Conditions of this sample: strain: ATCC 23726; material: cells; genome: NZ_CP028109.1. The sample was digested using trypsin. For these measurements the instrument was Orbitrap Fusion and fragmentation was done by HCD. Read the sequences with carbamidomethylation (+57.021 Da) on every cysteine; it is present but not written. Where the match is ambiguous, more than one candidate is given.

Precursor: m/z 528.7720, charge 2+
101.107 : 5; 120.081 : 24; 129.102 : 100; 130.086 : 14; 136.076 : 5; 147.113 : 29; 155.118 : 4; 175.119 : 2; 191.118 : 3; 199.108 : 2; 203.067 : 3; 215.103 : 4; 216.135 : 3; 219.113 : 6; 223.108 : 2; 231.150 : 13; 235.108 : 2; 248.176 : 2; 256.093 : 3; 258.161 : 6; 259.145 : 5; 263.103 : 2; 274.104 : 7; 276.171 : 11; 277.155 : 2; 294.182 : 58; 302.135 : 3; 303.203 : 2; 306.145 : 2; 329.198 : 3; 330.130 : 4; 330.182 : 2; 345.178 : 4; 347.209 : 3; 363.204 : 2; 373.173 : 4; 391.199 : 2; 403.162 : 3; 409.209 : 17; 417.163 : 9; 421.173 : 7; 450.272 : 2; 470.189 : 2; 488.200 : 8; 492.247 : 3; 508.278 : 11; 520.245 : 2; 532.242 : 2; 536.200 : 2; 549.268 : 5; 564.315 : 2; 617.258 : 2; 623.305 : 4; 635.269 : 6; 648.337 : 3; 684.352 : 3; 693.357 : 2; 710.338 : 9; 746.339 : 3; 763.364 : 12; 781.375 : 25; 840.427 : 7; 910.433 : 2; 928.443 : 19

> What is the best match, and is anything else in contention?
KFASDVDFK [very high, 99%]

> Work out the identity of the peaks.
101.107 -> a1, 120.081 -> F immonium, 129.102 -> y1-H2O, 130.086 -> y1-NH3, 147.113 -> y1, 191.118 -> int. FA-CO, 203.067 -> int. SD, 215.103 -> int. DV, 219.113 -> int. FA, 235.108 -> int. DF-CO, 248.176 -> a2, 256.093 -> int. ASD-H2O, 258.161 -> b2-H2O, 259.145 -> b2-NH3, 263.103 -> int. DF, 274.104 -> int. ASD, 276.171 -> b2, 277.155 -> y2-NH3, 294.182 -> y2, 302.135 -> int. SDV, 306.145 -> int. FAS, 329.198 -> b3-H2O, 330.130 -> int. DVD, 330.182 -> b3-NH3, 347.209 -> b3, 373.173 -> int. ASDV, 391.199 -> y3-H2O, 409.209 -> y3, 417.163 -> int. SDVD, 421.173 -> int. FASD, 508.278 -> y4, 532.242 -> b5-NH3, 549.268 -> b5, 623.305 -> y5, 648.337 -> b6, 710.338 -> y6, 746.339 -> b7-NH3, 763.364 -> b7, 781.375 -> y7, 910.433 -> b8, 928.443 -> y8

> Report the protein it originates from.
ATP-dependent zinc metalloprotease FtsH (hflB, D5RDE4), residues 459 to 467.